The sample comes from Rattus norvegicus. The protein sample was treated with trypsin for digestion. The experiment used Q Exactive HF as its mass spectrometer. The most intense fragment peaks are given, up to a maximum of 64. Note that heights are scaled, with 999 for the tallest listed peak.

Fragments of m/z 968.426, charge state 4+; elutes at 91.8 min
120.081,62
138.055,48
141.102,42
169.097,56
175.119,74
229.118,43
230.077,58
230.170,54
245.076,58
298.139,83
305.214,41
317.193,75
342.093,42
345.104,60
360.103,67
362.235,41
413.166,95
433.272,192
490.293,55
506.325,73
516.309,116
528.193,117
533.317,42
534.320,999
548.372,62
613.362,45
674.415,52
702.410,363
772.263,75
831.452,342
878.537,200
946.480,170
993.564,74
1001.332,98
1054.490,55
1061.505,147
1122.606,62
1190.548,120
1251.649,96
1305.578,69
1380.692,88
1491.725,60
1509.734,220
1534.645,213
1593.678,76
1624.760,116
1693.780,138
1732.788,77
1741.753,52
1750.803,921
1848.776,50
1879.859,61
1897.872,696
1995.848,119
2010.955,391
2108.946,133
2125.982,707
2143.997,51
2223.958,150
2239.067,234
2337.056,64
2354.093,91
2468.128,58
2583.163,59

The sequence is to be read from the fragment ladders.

The neutral mass is 3869.675 Da for the 4+ precursor at m/z 968.426.

We read the y series from the C-terminus, starting from water plus a proton (19.018):
y1 175.119: +156.101 = R
y3 317.193: +142.074 = possibly A + A
y5 878.537: +561.344 = a gap (could be E + K(+304.21), in either order)
y6 993.564: +115.027 = D
y7 1122.606: +129.042 = E
y8 1251.649: +129.043 = E
y9 1380.692: +129.043 = E
y10 1509.734: +129.042 = E
y11 1624.760: +115.026 = D
y ion 1848.776: +224.016 = a gap (residues unknown)
y ion 1995.848: +147.072 = F
y ion 2108.946: +113.098 = L/I
y ion 2223.958: +115.012 = D
y ion 2337.056: +113.098 = L/I
From the last y ion up to MH+: 1533.63 = a gap (residues unknown)

b series read N-terminus first; origin at a proton (1.007):
b1 362.235: +361.228 = G with the terminal +304.21
b2 433.272: +71.037 = A
b3 534.320: +101.048 = T
b5 702.410: +168.090 = a gap (could be A + P, in either order)
b6 831.452: +129.042 = E
b7 946.480: +115.028 = D
b8 1061.505: +115.025 = D
b9 1190.548: +129.043 = E
b10 1305.578: +115.030 = D
b12 1534.645: +229.067 = a gap (could be D + N, in either order)

Combined: [TMTpro]-GAT[168.090 Da]EDDED[229.067 Da]LDLF[224.016 Da]DEEEED[561.344 Da][142.074 Da]R. These steps give only the mass of each gap. L = Leu or Ile.

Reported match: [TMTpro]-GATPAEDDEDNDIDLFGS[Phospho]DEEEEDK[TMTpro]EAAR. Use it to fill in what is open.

168.090 = PA (calculated 168.090)
229.067 = ND (calculated 229.070)
224.016 = GS[Phospho] (calculated 224.020)
561.344 = K[TMTpro]E (calculated 561.345)
142.074 = AA (calculated 142.074)
Whole peptide: calculated 3869.677 Da, measured 3869.675.

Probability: 99%
What each peak is:
534.32	b3
1750.80	y13-H3PO4
2125.98	y16-H3PO4
1897.87	y14-H3PO4
2010.96	y15-H3PO4
702.41	b5
831.45	b6
2239.07	y17-H3PO4
1509.73	y10
1534.65	b12
878.54	y5
433.27	b2
946.48	b7
2223.96	y16
1061.51	b8
1693.78	y12-H3PO4
2108.95	y15
1190.55	b9
1995.85	y14
528.19	internal PAEDD
1624.76	y11
516.31	b3-H2O
1251.65	y8
413.17	internal PAED
2354.09	y18-H3PO4
1380.69	y9
298.14	internal PAE
317.19	y3
175.12	y1
993.56	y6
506.33	a3
1305.58	b10
360.10	internal EDD
2337.06	y17
120.08	immonium F
1122.61	y7
1491.73	y10-H2O
345.10	internal DND
2583.16	y20-H3PO4
2468.13	y19-H3PO4
245.08	internal ED
230.08	internal DN
169.10	internal PA
674.42	a5
1848.78	y13
613.36	b4-H2O
229.12	internal DI
141.10	internal PA-CO
342.09	internal EDD-H2O
362.24	b1
305.21	tag ion